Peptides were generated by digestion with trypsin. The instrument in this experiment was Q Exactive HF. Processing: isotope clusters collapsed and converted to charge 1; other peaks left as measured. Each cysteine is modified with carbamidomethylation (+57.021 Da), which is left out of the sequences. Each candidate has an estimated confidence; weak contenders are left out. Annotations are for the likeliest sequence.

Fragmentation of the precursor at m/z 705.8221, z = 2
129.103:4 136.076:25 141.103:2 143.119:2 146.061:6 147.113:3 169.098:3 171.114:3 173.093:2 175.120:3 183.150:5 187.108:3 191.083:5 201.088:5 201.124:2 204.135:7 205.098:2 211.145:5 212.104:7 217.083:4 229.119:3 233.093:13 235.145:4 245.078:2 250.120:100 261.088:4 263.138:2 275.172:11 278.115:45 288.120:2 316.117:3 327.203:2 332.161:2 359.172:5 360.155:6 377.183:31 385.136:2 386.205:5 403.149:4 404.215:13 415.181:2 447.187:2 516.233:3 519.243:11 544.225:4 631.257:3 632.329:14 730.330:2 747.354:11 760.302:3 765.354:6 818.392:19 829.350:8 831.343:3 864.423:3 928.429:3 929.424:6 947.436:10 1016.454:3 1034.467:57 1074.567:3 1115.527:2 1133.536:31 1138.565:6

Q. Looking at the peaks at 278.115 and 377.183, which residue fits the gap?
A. Taking the difference yields 99.068, in agreement with valine (V), residue mass 99.068.

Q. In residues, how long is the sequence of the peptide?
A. It has 13 residues.

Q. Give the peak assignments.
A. {"y1+ +K": 147.11, "y2+ +G": 204.14, "y3+ +A": 275.17, "y4+ +E": 404.22, "y5+ +D": 519.24, "y6+ +L": 632.33, "y7+ +D": 747.35, "y8+ +A": 818.39, "y9+ +E": 947.44, "y10+ +S": 1034.47, "y11+ +V": 1133.54, "b2+ +NY": 278.12, "b3+ +V": 377.18, "y1-H2O+": 129.10, "y2-NH3+": 187.11, "y4-H2O+": 386.21, "y7-NH3+": 730.33, "y9-H2O+": 929.42, "y10-H2O+": 1016.45, "y11-H2O+": 1115.53, "b2-NH3+": 261.09, "b3-H2O+": 359.17, "b3-NH3+": 360.16, "b4-NH3+": 447.19, "a2+": 250.12, "internal-EA-CO": 173.09, "internal-EA": 201.09, "internal-DL-CO": 201.12, "internal-SE": 217.08, "internal-DL": 229.12, "internal-YV-CO": 235.15, "internal-DE": 245.08, "internal-YV": 263.14, "internal-SEA": 288.12, "internal-EAD": 316.12, "internal-SEAD": 403.15, "internal-ADLD": 415.18, "Imm-Y": 136.08}

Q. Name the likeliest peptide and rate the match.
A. NYVSEADLDEAGK
ID confidence: 99%

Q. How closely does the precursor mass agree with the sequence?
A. The calculated value is m/z 705.8228, and the resulting error is -1.0 ppm.

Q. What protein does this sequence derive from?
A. Aconitate hydratase (acnA, A0ABY3YWV9), residues 390 to 402.

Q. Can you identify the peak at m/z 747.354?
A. m/z 747.354, ion y7+, the last 7 residues (DLDEAGK), charge 1+.